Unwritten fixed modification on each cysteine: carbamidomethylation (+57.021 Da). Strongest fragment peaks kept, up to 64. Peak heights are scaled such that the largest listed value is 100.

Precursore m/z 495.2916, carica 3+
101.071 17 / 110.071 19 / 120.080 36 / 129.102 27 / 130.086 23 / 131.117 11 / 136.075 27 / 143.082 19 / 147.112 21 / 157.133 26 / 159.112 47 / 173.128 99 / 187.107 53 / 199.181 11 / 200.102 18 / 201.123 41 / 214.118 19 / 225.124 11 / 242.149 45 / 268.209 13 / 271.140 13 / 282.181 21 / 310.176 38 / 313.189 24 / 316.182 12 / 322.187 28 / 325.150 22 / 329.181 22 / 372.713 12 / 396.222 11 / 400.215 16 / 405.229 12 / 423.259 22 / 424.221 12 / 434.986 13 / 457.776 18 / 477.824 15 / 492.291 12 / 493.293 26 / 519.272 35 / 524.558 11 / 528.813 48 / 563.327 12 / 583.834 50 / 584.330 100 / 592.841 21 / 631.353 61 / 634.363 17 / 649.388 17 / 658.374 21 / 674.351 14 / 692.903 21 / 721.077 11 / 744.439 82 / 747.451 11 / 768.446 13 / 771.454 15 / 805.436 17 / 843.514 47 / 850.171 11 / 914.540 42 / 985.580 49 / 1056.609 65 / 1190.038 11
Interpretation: VSLQAAAVLHAIYK
ID confidence: 99%
PTMs: none | Chemical formula: C69H114N18O18 | Calculated mass: 1482.8558 Da | Mass error: -1.9 ppm | Explained intensity: 72% | Residues whose order the peaks leave open: H10-A11
Marked peaks:
101.071 17 [imm Q] / 110.071 19 [imm H] / 120.080 36 [none] / 129.102 27 [y1-H2O] / 130.086 23 [y1-NH3] / 131.117 11 [none] / 136.075 27 [imm Y] / 143.082 19 [int(AA)] / 147.112 21 [y1] / 157.133 26 [none] / 159.112 47 [a2] / 173.128 99 [int(SL-CO)] / 187.107 53 [b2] / 199.181 11 [none] / 200.102 18 [int(QA)] / 201.123 41 [int(SL)] / 214.118 19 [int(AAA)] / 225.124 11 [none] / 242.149 45 [int(LQ)] / 268.209 13 [none] / 271.140 13 [int(QAA)] / 282.181 21 [b3-H2O] / 310.176 38 [y2] / 313.189 24 [none] / 316.182 12 [y5++] / 322.187 28 [int(LHA)] / 325.150 22 [none] / 329.181 22 [int(SLQ)] / 372.713 12 [none] / 396.222 11 [none] / 400.215 16 [int(SLQA)] / 405.229 12 [none] / 423.259 22 [y3] / 424.221 12 [none] / 434.986 13 [none] / 457.776 18 [y8++] / 477.824 15 [none] / 492.291 12 [none] / 493.293 26 [y9++] / 519.272 35 [none] / 524.558 11 [none] / 528.813 48 [y10++] / 563.327 12 [none] / 583.834 50 [none] / 584.330 100 [y11-NH3++] / 592.841 21 [y11++] / 631.353 61 [y5] / 634.363 17 [none] / 649.388 17 [y12++] / 658.374 21 [none] / 674.351 14 [none] / 692.903 21 [y13++] / 721.077 11 [none] / 744.439 82 [y6] / 747.451 11 [none] / 768.446 13 [none] / 771.454 15 [none] / 805.436 17 [none] / 843.514 47 [y7] / 850.171 11 [none] / 914.540 42 [y8] / 985.580 49 [y9] / 1056.609 65 [y10] / 1190.038 11 [none]

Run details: Sample conditions: run type: standard. Peptide fragmentation: HCD. The sample consists of synthetic peptides.